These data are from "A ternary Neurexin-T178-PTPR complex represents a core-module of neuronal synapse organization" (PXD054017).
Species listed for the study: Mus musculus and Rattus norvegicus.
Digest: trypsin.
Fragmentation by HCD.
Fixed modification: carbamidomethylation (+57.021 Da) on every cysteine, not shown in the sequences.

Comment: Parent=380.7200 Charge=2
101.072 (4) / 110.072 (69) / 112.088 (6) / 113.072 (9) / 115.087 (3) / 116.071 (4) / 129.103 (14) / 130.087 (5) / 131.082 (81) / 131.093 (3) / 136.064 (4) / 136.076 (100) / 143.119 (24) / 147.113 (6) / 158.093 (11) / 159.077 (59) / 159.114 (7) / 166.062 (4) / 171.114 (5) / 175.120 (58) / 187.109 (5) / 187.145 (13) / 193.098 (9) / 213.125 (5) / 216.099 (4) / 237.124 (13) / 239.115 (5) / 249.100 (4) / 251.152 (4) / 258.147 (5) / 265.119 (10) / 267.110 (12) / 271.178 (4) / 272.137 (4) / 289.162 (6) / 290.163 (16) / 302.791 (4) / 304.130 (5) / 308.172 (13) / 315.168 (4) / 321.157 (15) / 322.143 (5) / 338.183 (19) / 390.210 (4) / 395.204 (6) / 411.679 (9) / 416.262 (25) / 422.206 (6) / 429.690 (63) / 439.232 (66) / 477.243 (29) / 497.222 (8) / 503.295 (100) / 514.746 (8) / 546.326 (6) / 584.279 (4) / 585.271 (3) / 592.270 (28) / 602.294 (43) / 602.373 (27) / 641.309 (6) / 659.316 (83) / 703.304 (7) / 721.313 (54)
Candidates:
1) SAVSGAIR 0.95
Formula: C31H57N11O11
Monoisotopic mass: 759.4239 Da
Mass error: +2.0 ppm
Explained intensity: 29%
Cleavages seen: 4 of 7
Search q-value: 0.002
Measured neutral mass: 759.425 Da
Order taken from the database: S1-A2, G5-I7
Fragment ions: 503.295 -> y(5), 131.082 -> a(2), 159.077 -> b(2), 175.120 -> y(1), 416.262 -> y(4), 158.093 -> y(1)-NH3, 112.088 -> imm R-NH3, 258.147 -> b(3), 315.168 -> internal AVSG, 271.178 -> y(2)-NH3, 216.099 -> internal SGA
Probably co-isolated: LGIHEDSTNR (3+, m/z 381.19): 171.114 -> b(2), 289.162 -> y(2), 390.210 -> y(3), 477.243 -> y(4), 592.270 -> y(5), 721.313 -> y(6)